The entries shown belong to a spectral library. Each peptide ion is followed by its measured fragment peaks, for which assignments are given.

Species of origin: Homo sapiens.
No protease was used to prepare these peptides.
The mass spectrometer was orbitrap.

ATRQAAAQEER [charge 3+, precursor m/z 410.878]
m=86.097 h=10
m=89.071 h=4
m=101.072 h=22 (imm Q)
m=102.056 h=9 (imm E)
m=110.072 h=16
m=112.088 h=11 (imm R-NH3)
m=115.087 h=18 (internal AA-CO)
m=116.071 h=8
m=129.103 h=22
m=143.082 h=17 (internal AA)
m=143.118 h=4
m=145.098 h=4 (a2)
m=158.092 h=12 (y1-NH3)
m=159.076 h=4
m=169.097 h=5
m=173.093 h=4 (b2)
m=175.120 h=51 (y1)
m=183.113 h=4
m=200.103 h=11 (internal QA)
m=201.123 h=6
m=215.133 h=4
m=218.601 h=5
m=241.082 h=5
m=241.646 h=5
m=242.138 h=13
m=259.166 h=4
m=264.648 h=17 (b5^2)
m=272.130 h=12 (y4-H2O^2)
m=277.164 h=13
m=277.656 h=19
m=300.167 h=4 (b6^2)
m=304.162 h=51 (y2)
m=329.194 h=13 (b3)
m=392.992 h=17
m=398.167 h=5
m=412.980 h=9
m=415.194 h=5 (y3-H2O)
m=416.180 h=5 (y3-NH3)
m=429.258 h=4 (a4)
m=433.205 h=60 (y3)
m=457.252 h=30 (b4)
m=500.297 h=100 (a5)
m=511.264 h=9 (b5-NH3)
m=521.263 h=5 (y9-NH3^2)
m=526.228 h=5
m=528.290 h=71 (b5)
m=529.771 h=14 (y9^2)
m=543.251 h=11 (y4-H2O)
m=544.238 h=49 (y4-NH3)
m=561.263 h=73 (y4)
m=571.334 h=80 (a6)
m=571.784 h=4 (y10-NH3^2)
m=581.316 h=16 (b6-H2O)
m=582.298 h=6 (b6-NH3)
m=597.261 h=25
m=599.326 h=74 (b6)
m=631.338 h=4
m=632.300 h=100 (y5)
m=642.368 h=14 (a7)
m=649.348 h=4
m=670.361 h=30 (b7)
m=703.334 h=25 (y6)
m=820.455 h=42
m=1159.578 h=26 (y10)
Confidence: high, 99%

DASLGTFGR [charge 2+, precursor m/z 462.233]
m=70.066 h=5
m=72.081 h=3
m=74.061 h=1 (imm T)
m=84.045 h=1
m=84.082 h=2
m=86.097 h=19 (imm L/I)
m=87.056 h=1
m=91.058 h=5
m=112.088 h=1 (imm R-NH3)
m=120.081 h=4 (imm F)
m=126.092 h=1
m=129.103 h=2
m=141.066 h=3
m=155.118 h=3
m=158.092 h=2 (y1-NH3)
m=159.077 h=39 (a2)
m=159.113 h=1
m=167.056 h=4
m=169.061 h=1 (b2-H2O)
m=173.129 h=21 (internal SL-CO)
m=175.072 h=4
m=175.120 h=6 (y1)
m=183.113 h=2 (internal SL-H2O)
m=187.072 h=31 (b2)
m=201.124 h=6 (internal SL)
m=210.088 h=1
m=215.114 h=1 (y2-NH3)
m=228.099 h=2
m=229.081 h=2
m=232.141 h=3 (y2)
m=238.083 h=1
m=240.135 h=1
m=246.108 h=3 (a3)
m=256.093 h=23 (b3-H2O)
m=260.138 h=1 (y5-H2O^2)
m=274.104 h=20 (b3)
m=288.135 h=1
m=316.679 h=2 (y6-H2O^2)
m=323.174 h=1
m=341.020 h=1
m=341.182 h=4
m=348.707 h=1
m=351.190 h=2
m=359.029 h=36
m=362.184 h=4 (y3-NH3)
m=369.177 h=3 (b4-H2O)
m=379.210 h=8 (y3)
m=398.697 h=2
m=429.090 h=13
m=445.121 h=1
m=480.257 h=12 (y4)
m=493.252 h=1
m=519.268 h=9 (y5-H2O)
m=520.259 h=4
m=537.279 h=100 (y5)
m=632.352 h=2 (y6-H2O)
m=650.363 h=28 (y6)
m=719.376 h=7
m=720.368 h=1 (y7-NH3)
m=737.394 h=34 (y7)
m=818.408 h=1
Confidence: high, 99%

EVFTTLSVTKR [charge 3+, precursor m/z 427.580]
m=103.055 h=1
m=120.081 h=100 (imm F)
m=129.102 h=2
m=130.087 h=4
m=138.092 h=2
m=155.118 h=1
m=157.098 h=2
m=159.113 h=2
m=175.107 h=3 (internal TT-CO)
m=175.122 h=9 (y1)
m=183.113 h=41
m=185.093 h=6 (internal TT-H2O)
m=187.145 h=19 (internal TL-CO)
m=201.124 h=32 (a2)
m=203.103 h=11 (internal TT)
m=211.108 h=6 (b2-H2O)
m=215.140 h=4 (internal TL)
m=219.151 h=1
m=221.129 h=15 (internal FT-CO)
m=229.119 h=4 (b2)
m=231.113 h=5 (internal FT-H2O)
m=249.124 h=6 (internal FT)
m=252.171 h=2 (y4^2)
m=298.177 h=4
m=303.216 h=3 (y2)
m=311.197 h=3
m=314.150 h=2
m=332.161 h=8
m=351.208 h=13
m=404.263 h=14 (y3)
m=415.910 h=1
m=422.255 h=3
m=503.332 h=14 (y4)
m=512.295 h=2
m=517.807 h=6 (y9-H2O^2)
m=572.356 h=2 (y5-H2O)
m=573.338 h=2 (y5-NH3)
m=590.364 h=79 (y5)
m=685.437 h=1 (y6-H2O)
m=703.448 h=54 (y6)
m=786.488 h=10 (y7-H2O)
m=804.492 h=64 (y7)
m=852.495 h=8
m=869.519 h=7
m=887.532 h=7 (y8-H2O)
m=905.539 h=45 (y8)
m=915.530 h=12
m=1016.585 h=5
m=1052.612 h=18 (y9)
m=1262.518 h=6
m=1280.529 h=2
Confidence: high, 99%

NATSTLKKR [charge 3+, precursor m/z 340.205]
m=72.080 h=30
m=74.061 h=45 (imm T)
m=84.045 h=33
m=84.081 h=46 (imm K-NH3)
m=86.097 h=32 (imm L/I)
m=87.056 h=35 (a1)
m=88.040 h=20
m=99.056 h=12
m=102.056 h=10
m=110.072 h=14
m=116.071 h=47
m=129.103 h=100
m=130.086 h=12
m=141.103 h=11
m=143.082 h=31
m=145.098 h=22
m=147.113 h=10
m=155.082 h=12
m=158.092 h=21 (a2)
m=159.076 h=24
m=159.113 h=11
m=161.092 h=38
m=169.098 h=8
m=171.076 h=9
m=173.093 h=9
m=173.129 h=10
m=175.120 h=42 (y1)
m=181.933 h=17
m=189.087 h=25
m=195.114 h=13
m=207.112 h=11
m=218.585 h=10
m=243.969 h=14
m=259.911 h=55
m=261.155 h=16
m=261.889 h=14
m=281.124 h=15
m=303.178 h=9
m=303.214 h=22 (y2)
m=303.937 h=14
m=305.521 h=10
m=308.848 h=25
m=321.945 h=16
m=323.226 h=13 (y5^2)
m=328.855 h=31
m=359.028 h=20
m=371.168 h=10
m=416.298 h=16
m=431.308 h=15 (y3)
m=452.780 h=11 (y8^2)
m=471.770 h=9
m=544.390 h=12 (y4)
m=592.342 h=13
m=663.377 h=12
m=700.443 h=19
m=732.474 h=72 (y6)
m=760.429 h=52
m=780.374 h=12
m=831.469 h=17
m=833.521 h=66 (y7)
m=843.507 h=12
m=917.515 h=18
m=942.539 h=62
m=966.534 h=44
Confidence: high, 99%

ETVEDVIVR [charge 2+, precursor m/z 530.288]
m=74.060 h=5 (imm T)
m=84.045 h=4 (imm E-H2O)
m=84.081 h=6
m=86.097 h=35 (imm L/I)
m=102.056 h=9 (a1)
m=120.081 h=22
m=130.087 h=3
m=132.102 h=4
m=136.076 h=4
m=140.071 h=6
m=147.113 h=6
m=158.081 h=3
m=173.105 h=3
m=173.129 h=100
m=175.119 h=19 (y1)
m=185.092 h=9
m=187.109 h=6
m=201.124 h=33
m=203.104 h=8 (a2)
m=213.087 h=13 (b2-H2O)
m=215.140 h=3
m=229.119 h=6
m=231.099 h=6 (b2)
m=244.165 h=3
m=245.076 h=4
m=248.161 h=3
m=257.198 h=10
m=266.151 h=5
m=271.117 h=17
m=274.188 h=6 (y2)
m=282.133 h=7
m=287.080 h=6
m=294.145 h=7
m=305.091 h=6
m=312.154 h=7 (b3-H2O)
m=325.188 h=4
m=330.166 h=3 (b3)
m=344.143 h=3 (internal VED)
m=358.208 h=3
m=361.188 h=4
m=387.201 h=4
m=387.272 h=11 (y3)
m=404.226 h=19
m=415.234 h=4
m=428.287 h=5
m=445.193 h=6 (internal TVED)
m=486.342 h=15 (y4)
m=503.294 h=24
m=567.311 h=3
m=568.345 h=9
m=569.306 h=4
m=601.367 h=29 (y5)
m=616.379 h=20
m=633.298 h=8
m=682.386 h=4
m=712.399 h=8 (y6-H2O)
m=730.411 h=26 (y6)
m=731.403 h=39
m=748.450 h=4
m=829.477 h=17 (y7)
m=842.435 h=8
m=845.506 h=15
m=860.447 h=61
m=1042.623 h=9
Confidence: high, 99%